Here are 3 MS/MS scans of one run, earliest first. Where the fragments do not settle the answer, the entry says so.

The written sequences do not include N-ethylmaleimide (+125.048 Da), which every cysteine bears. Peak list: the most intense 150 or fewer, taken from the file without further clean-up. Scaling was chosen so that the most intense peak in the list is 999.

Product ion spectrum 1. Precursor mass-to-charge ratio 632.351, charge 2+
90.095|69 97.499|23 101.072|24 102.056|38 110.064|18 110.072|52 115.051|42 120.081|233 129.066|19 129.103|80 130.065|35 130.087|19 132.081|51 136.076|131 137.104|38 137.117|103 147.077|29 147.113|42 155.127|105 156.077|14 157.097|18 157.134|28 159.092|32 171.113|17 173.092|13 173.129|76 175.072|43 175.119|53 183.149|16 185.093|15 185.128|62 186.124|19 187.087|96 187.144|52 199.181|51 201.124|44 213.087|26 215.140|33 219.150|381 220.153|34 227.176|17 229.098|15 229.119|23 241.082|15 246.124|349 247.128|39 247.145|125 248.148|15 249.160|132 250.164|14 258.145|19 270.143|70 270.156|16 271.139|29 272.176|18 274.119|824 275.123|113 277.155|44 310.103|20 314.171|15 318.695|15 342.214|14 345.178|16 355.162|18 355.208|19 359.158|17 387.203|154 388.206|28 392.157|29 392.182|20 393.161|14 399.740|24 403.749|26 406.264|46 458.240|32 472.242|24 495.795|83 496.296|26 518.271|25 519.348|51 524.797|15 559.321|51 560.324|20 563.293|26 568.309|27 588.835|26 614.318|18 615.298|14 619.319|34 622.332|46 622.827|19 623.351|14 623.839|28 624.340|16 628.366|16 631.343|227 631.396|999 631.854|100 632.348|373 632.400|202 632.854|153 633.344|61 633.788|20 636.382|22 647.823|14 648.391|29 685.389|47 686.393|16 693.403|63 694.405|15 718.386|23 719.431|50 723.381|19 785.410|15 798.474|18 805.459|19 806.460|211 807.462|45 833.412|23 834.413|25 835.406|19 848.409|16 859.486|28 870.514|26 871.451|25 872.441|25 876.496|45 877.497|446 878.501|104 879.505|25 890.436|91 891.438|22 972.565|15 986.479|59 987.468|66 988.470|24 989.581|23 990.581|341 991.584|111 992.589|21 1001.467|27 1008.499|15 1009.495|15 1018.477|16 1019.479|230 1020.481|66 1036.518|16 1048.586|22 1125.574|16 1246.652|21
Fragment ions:
m/z 155.127: y1
m/z 270.156: y2
m/z 406.264: y3
m/z 519.348: y4
m/z 648.391: y5
m/z 719.431: y6
m/z 806.460: y7
m/z 877.497: y8
m/z 990.581: y9
m/z 495.795: y9^2
m/z 588.835: y10^2
m/z 274.119: b2
m/z 387.203: b3
m/z 458.240: b4
m/z 137.117: y1-18
m/z 859.486: y8-18
m/z 972.565: y9-18
m/z 246.124: a2
m/z 623.351: parent-18^2
m/z 623.839: parent-17^2
m/z 632.348: parent^2
m/z 157.134: internal IA-28
m/z 185.128: internal IA
m/z 314.171: internal AEI
m/z 359.158: internal ASAE
m/z 102.056: imm. E
m/z 159.092: imm. W
m/z 247.128: a2 isotope
m/z 275.123: b2 isotope
m/z 388.206: b3 isotope
m/z 496.296: y9^2 isotope
m/z 624.340: parent-17^2 isotope
m/z 632.854: parent^2 isotope
m/z 807.462: y7 isotope
m/z 878.501: y8 isotope
m/z 879.505: y8 2nd isotope
m/z 991.584: y9 isotope
m/z 992.589: y9 2nd isotope
Shortlist:
* SWIASAEIK[Label:13C(6)15N(2)]DK[Label:13C(6)15N(2)] (confidence 0.99)
Modified residues: a heavy SILAC label on K9 and a heavy SILAC label on K11

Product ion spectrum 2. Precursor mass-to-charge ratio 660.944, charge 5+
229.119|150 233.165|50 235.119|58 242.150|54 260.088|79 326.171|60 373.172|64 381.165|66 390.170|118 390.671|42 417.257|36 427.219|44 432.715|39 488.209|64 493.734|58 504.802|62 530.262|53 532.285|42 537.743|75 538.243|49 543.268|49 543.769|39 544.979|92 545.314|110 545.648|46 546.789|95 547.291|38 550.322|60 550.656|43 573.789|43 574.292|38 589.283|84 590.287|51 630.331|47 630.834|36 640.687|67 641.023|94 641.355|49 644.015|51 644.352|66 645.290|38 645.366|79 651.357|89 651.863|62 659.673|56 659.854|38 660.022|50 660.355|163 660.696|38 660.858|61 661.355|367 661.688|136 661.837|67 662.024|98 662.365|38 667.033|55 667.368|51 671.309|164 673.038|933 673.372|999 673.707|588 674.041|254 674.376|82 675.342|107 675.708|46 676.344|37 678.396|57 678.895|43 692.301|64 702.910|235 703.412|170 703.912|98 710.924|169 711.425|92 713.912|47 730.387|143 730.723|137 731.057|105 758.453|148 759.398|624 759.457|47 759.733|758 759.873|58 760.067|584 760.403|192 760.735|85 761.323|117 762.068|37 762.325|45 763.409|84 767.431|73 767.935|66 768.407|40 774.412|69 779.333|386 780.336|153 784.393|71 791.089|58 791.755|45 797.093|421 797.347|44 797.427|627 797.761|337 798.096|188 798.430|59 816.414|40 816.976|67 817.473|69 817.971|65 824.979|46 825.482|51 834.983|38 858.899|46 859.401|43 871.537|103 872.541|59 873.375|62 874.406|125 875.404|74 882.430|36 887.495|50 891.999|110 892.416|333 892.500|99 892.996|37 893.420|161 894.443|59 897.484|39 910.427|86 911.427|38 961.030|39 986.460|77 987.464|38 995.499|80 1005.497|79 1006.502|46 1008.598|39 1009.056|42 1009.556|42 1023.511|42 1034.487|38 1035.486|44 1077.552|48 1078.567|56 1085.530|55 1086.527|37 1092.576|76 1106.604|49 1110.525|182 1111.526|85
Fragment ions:
m/z 417.257: y3
m/z 532.285: y4
m/z 645.366: y5
m/z 758.453: y6
m/z 871.537: y7
m/z 1008.598: y8
m/z 504.802: y8^2
m/z 678.396: y11^2
m/z 713.912: y12^2
m/z 891.999: y15^2
m/z 640.687: y16^3
m/z 1009.056: y17^2
m/z 673.038: y17^3
m/z 730.387: y19^3
m/z 759.398: y20^3
m/z 797.093: y21^3
m/z 797.347: b7
m/z 910.427: b8
m/z 1023.511: b9
m/z 825.482: y14-18^2
m/z 692.301: b6-18
m/z 779.333: b7-18
m/z 390.170: b7-18^2
m/z 892.416: b8-18
m/z 1005.497: b9-18
m/z 882.430: a8
m/z 229.119: internal EV
m/z 235.119: internal PH
m/z 242.150: internal QL
m/z 260.088: internal SGD
m/z 373.172: internal LSGD
m/z 390.671: b7-18^2 isotope
m/z 641.023: y16^3 isotope
m/z 641.355: y16^3 2nd isotope
m/z 673.372: y17^3 isotope
m/z 673.707: y17^3 2nd isotope
m/z 674.041: y17^3 3rd isotope
m/z 678.895: y11^2 isotope
m/z 730.723: y19^3 isotope
m/z 731.057: y19^3 2nd isotope
m/z 759.457: y6 isotope
m/z 759.733: y20^3 isotope
m/z 760.067: y20^3 2nd isotope
m/z 760.403: y20^3 3rd isotope
m/z 780.336: b7-18 isotope
m/z 797.427: y21^3 isotope
m/z 797.761: y21^3 2nd isotope
m/z 798.096: y21^3 3rd isotope
m/z 872.541: y7 isotope
m/z 892.500: y15^2 isotope
m/z 892.996: y15^2 2nd isotope
m/z 893.420: b8-18 isotope
m/z 911.427: b8 isotope
m/z 1006.502: b9-18 isotope
m/z 1009.556: y17^2 isotope
Shortlist:
* ETEVHNSLLSGDPHDQLAIAYHLIIDNKR picked at isotope +2 (confidence 0.99)
Modified residues: none

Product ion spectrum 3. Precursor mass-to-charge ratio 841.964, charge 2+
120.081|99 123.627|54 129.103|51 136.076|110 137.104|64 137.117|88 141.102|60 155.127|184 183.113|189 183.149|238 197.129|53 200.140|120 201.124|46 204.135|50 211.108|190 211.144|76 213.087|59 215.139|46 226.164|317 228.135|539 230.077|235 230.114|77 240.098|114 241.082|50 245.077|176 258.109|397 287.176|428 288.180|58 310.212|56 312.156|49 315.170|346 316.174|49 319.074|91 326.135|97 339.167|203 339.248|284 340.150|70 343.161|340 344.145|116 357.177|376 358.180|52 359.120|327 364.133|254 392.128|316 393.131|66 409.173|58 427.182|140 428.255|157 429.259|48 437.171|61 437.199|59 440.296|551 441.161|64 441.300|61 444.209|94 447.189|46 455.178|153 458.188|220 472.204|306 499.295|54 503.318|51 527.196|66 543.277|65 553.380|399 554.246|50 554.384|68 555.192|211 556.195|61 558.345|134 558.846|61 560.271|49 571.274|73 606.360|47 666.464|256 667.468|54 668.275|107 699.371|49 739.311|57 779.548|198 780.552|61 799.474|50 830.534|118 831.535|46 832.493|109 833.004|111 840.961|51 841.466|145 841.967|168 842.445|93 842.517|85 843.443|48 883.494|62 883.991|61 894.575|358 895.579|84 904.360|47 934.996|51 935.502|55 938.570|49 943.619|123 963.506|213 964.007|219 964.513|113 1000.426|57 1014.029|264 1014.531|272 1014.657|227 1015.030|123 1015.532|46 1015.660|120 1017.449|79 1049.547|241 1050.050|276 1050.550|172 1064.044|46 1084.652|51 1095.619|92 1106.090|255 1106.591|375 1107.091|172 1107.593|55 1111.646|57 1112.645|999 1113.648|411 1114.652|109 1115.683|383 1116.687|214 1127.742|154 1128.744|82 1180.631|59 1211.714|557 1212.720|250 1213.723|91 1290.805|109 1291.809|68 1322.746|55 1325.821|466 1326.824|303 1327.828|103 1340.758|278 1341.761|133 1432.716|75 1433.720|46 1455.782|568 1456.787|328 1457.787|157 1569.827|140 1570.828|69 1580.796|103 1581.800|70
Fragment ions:
m/z 503.318: y4
m/z 830.534: y7
m/z 943.619: y8
m/z 1014.657: y9
m/z 1127.742: y10
m/z 1290.805: y11
m/z 392.128: b2
m/z 555.192: b3
m/z 668.275: b4
m/z 739.311: b5
m/z 129.103: y1-18
m/z 364.133: a2
m/z 527.196: a3
m/z 841.466: parent^2
m/z 136.076: imm. Y
m/z 393.131: b2 isotope
m/z 556.195: b3 isotope
m/z 831.535: y7 isotope
m/z 841.967: parent^2 isotope
m/z 1015.660: y9 isotope
m/z 1128.744: y10 isotope
m/z 1291.809: y11 isotope
Shortlist:
* CYYIALTLIDIKK picked at isotope +1 (confidence 0.60)

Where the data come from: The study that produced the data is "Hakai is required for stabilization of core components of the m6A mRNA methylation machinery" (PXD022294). The sample originates from Drosophila melanogaster. Experimental condition: strain: S2R+; material: cells; silac mix: Hakai knockdown (heavy) vs lacZ control knockdown (light), forward. The proteins underwent trypsin digestion. Setup: Q Exactive Plus, HCD.